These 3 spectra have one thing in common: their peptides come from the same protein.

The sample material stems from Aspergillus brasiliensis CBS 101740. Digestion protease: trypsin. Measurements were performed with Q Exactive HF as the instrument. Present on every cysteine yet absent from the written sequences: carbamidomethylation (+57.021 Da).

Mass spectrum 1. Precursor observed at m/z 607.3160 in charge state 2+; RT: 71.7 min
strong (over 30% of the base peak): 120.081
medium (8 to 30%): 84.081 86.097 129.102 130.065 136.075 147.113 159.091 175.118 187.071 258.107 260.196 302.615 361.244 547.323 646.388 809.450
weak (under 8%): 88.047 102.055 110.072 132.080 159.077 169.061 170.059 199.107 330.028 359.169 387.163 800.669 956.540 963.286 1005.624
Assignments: y1 147.11; y2 260.20; y3 361.24; y4 547.32; y5 646.39; y6 809.45; b2 187.07; b3 258.11; y1-18 129.10; b2-18 169.06; b4-18 387.16; a1 102.06; a2 159.08; immonium K-17 84.08; immonium L/I 86.10; immonium F 120.08; immonium Y 136.08; immonium W 159.09
Best hit: EGAFYVWTLK 99%

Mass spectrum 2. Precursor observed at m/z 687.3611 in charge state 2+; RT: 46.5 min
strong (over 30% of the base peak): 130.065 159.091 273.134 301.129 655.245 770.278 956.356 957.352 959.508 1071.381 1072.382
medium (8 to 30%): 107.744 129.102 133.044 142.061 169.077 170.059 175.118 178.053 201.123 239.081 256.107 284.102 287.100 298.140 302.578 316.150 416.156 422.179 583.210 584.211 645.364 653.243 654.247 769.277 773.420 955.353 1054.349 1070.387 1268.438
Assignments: y1 175.12; y5 645.36; y6 773.42; y7 959.51; b2 201.12; b3 316.15; b3-18 298.14; immonium W 159.09
Best hit: LSDVWQTQQLR 99%

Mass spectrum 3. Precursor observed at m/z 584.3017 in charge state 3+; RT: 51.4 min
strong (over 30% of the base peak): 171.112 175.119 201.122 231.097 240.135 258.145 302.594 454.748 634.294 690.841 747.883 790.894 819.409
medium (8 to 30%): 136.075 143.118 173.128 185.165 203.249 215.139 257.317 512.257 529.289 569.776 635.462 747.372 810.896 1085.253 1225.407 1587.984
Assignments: y1 175.12; y7(2+) 454.75; y8(2+) 512.26; y9(2+) 569.78; y10(2+) 634.29; y11(2+) 690.84; y12(2+) 747.37; y13(2+) 790.89; y14(2+) 819.41; b2 171.11; b3 258.15; y14-17(2+) 810.90; b3-18 240.14; a2 143.12; int. SL-28 173.13; int. SL 201.12; int. TL 215.14; immonium Y 136.08
Best hit: LGSLLEDDEYRTLAR 99%

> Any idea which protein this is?
Spermatogenesis-associated protein 20-like TRX domain-containing protein (ASPBRDRAFT_194611, A0A1L9UPU2).

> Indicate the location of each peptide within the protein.
LSDVWQTQQLR (164-174), EGAFYVWTLK (373-382), LGSLLEDDEYRTLAR (629-643).

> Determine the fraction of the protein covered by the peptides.
The protein has 784 residues and they cover 36 of them (5%).